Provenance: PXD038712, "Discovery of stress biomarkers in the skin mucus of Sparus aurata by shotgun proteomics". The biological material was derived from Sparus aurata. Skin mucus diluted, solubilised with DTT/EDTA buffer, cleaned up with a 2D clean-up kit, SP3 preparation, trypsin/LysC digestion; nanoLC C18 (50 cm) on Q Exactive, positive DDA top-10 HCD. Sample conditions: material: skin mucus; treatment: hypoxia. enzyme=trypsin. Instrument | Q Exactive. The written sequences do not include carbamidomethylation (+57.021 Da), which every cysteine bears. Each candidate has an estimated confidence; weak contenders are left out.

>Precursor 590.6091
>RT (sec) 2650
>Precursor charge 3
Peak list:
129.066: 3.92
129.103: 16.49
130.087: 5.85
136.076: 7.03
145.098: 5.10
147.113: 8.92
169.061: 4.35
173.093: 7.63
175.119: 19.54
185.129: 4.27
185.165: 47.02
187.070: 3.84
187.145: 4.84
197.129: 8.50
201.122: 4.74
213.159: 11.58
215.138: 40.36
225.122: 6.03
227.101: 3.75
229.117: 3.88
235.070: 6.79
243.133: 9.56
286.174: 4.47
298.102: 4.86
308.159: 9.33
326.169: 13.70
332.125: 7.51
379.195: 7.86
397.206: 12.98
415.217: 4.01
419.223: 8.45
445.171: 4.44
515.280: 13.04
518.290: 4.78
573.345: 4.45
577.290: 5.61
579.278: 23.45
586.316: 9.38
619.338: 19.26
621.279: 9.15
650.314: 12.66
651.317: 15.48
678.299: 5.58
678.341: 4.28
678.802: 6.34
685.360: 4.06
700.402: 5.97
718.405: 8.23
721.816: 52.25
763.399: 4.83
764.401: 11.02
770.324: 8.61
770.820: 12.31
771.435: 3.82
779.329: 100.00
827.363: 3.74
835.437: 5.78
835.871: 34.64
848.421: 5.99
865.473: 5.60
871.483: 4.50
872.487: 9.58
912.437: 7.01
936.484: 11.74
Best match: VLDSNSCEYELRER
Confidence in the match: 99%
Mods: only the fixed ones
Elemental formula: C72H116N22O28S
Theoretical neutral mass: 1768.8050 Da
Protein: non-specific serine/threonine protein kinase (MARK2, A0A671TRA7)
Precursor neutral mass: 1768.805 Da
Residues the ladder does not order: S6-E10, L11-E13
Peak identities: 136.076: imm Y, 175.119: y1, 185.165: a2, 201.122: LD-CO internal, 213.159: b2, 215.138: EL-CO internal, 225.122: EL-H2O internal, 229.117: LD internal, 243.133: EL internal, 397.206: b4-H2O, 415.217: b4, 573.345: y4, 621.279: y9++, 678.299: y10++, 678.802: y10++ M+1, 685.360: y5-NH3, 721.816: y11++, 770.324: y12-H2O++, 770.820: y12-NH3++, 779.329: y12++, 827.363: y13-NH3++, 835.871: y13++, 848.421: y6-NH3